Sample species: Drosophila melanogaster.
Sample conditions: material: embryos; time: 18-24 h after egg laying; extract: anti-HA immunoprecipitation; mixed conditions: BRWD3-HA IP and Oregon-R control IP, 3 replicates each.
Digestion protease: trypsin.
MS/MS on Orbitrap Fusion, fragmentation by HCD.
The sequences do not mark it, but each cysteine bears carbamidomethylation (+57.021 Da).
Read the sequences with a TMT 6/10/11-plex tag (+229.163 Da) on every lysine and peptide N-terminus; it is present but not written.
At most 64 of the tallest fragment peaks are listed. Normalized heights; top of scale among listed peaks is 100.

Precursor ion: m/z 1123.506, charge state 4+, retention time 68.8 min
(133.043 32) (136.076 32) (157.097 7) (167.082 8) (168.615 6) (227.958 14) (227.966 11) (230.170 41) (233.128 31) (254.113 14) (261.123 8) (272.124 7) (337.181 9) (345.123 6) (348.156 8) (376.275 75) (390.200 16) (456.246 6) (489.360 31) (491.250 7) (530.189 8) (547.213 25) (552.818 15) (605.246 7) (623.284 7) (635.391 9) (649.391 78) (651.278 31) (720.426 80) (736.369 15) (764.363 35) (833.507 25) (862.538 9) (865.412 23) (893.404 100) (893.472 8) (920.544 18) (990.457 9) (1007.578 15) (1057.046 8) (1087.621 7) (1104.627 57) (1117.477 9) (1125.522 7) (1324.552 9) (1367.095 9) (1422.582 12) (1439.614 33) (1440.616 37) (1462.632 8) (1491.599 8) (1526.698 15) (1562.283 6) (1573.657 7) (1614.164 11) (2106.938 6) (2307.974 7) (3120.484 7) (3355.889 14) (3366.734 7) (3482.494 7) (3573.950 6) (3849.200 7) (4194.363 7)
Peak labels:
y(1): 376.275
y(2): 489.360
y(3): 649.391
y(4): 720.426
y(5): 833.507
y(6): 920.544
y(7): 1007.578
y(8): 1104.627
y(8) 2+: 552.818
b(1): 390.200
b(2): 491.250
b(3): 651.278
b(4): 764.363
b(5): 893.404
b(6): 990.457
b(25) 2+: 1614.164
b(10)-H2O: 1422.582
a(3): 623.284
a(4): 736.369
a(5): 865.412
internal-PY-CO: 233.128
internal-PSS-H2O: 254.113
internal-PY: 261.123
internal-PSS: 272.124
internal-CPS: 345.123
internal-PYS: 348.156
internal-PSSLA: 456.246
imm. C(cam): 133.043
imm. Y: 136.076
intact tag: 230.170
What it could be: {"CTCIEPYN(deam)GDPYSTGCRPECIYSSECPSSLACIK": "60%", "CTCIEPYNGDPYSTGCRPECIYSSECPSSLACIK isolated at M+1": "20%"}